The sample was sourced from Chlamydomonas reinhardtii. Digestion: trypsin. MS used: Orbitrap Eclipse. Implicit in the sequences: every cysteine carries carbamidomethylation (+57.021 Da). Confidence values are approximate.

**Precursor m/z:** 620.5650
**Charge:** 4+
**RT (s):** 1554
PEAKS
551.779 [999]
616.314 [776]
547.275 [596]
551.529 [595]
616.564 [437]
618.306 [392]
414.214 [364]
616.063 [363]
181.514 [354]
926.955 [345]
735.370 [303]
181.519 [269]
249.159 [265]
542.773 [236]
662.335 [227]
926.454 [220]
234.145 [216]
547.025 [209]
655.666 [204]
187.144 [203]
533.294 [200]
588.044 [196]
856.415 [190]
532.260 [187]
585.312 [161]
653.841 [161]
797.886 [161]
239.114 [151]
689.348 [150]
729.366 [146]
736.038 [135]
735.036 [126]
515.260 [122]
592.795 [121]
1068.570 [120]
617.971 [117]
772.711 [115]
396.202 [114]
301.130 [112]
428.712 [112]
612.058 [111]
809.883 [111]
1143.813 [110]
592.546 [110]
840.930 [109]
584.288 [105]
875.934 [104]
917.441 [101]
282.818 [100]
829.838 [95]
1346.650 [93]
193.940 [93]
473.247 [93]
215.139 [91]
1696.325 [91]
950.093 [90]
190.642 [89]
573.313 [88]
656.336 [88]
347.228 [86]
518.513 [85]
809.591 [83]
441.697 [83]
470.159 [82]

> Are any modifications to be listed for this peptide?
None.

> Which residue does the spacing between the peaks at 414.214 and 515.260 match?
Delta = 101.046; match: threonine (T) (residue mass 101.048).

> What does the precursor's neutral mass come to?
The value is 2478.231 Da, the product of (m/z − 1.00728) and 4.

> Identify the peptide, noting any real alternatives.
- LYHTLTGVCQHTLVGHEGEISK 0.99

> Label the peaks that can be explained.
234.145 = y2 | 249.159 = a2 | 347.228 = y3 | 396.202 = b3-H2O | 414.214 = b3 | 428.712 = y8++ | 515.260 = b4 | 532.260 = y14+++ | 533.294 = y5 | 551.529 = y20++++ | 551.779 = y20++++ M+1 | 584.288 = y16+++ | 585.312 = y11++ | 616.063 = prec-H2O++++ | 616.314 = prec-NH3++++ | 616.564 = prec-NH3++++ M+1 | 617.971 = y17+++ | 653.841 = y12++ | 655.666 = y18+++ | 662.335 = y6 | 689.348 = y19+++ | 735.036 = y20+++ | 735.370 = y20+++ M+1 | 797.886 = y14++ | 840.930 = b15++ | 856.415 = y8 | 875.934 = y16++ | 917.441 = y17-H2O++ | 926.454 = y17++ | 926.955 = y17++ M+1 | 1068.570 = y10